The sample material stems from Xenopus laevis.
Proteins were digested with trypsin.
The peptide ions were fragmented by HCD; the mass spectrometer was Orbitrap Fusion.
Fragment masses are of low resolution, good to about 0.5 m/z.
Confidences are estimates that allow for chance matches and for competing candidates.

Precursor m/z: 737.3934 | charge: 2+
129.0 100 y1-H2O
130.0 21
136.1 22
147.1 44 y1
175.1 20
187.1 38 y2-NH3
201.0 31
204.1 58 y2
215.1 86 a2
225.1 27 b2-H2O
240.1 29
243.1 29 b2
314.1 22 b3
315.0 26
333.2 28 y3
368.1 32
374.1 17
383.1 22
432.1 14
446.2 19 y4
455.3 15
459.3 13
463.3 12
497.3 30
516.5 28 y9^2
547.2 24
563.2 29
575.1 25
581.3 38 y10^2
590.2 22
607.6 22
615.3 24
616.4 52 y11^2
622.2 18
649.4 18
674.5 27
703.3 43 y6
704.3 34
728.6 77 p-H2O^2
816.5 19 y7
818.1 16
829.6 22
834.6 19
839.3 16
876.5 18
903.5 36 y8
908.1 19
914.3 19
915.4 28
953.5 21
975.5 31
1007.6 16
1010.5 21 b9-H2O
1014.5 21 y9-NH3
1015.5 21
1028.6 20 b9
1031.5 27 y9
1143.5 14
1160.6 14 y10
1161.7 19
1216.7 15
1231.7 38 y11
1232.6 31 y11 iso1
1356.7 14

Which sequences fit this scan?
ELAEQSIKEIEGK
Reliability: 99%
Also possible: none

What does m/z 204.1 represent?
m/z 204.1, ion y2, the last 2 residues (GK), charge 1+.